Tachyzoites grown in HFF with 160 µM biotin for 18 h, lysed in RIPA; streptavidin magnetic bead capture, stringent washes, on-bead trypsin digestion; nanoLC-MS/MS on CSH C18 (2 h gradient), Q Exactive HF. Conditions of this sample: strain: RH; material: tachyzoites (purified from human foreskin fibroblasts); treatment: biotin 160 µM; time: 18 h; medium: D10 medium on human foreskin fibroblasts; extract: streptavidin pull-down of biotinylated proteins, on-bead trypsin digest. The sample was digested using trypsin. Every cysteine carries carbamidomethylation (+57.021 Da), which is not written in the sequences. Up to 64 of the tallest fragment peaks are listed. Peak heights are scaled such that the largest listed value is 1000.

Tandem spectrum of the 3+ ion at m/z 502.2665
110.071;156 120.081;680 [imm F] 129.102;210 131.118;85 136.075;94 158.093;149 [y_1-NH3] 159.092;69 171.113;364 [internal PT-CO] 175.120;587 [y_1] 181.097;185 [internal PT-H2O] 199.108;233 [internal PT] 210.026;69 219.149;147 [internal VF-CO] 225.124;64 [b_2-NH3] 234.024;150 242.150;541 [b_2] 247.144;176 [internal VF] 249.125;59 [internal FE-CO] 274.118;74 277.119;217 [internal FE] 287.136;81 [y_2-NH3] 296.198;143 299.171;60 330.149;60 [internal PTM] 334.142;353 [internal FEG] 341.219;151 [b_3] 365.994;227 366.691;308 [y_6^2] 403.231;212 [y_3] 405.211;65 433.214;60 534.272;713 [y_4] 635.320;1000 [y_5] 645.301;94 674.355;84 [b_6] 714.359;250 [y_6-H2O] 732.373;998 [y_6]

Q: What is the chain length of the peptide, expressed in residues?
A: The peptide is 13 residues long.

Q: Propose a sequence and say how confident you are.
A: LQVFEGVPTMVER 0.99

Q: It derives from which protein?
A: 60s ribosomal protein L13a, putative (BN1205_085260, B9PT75), residues 185 to 197.

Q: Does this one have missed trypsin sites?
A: Zero.

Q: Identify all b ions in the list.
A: b2, b3 and b6.

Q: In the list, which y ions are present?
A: y1, y3, y4, y5 and y6.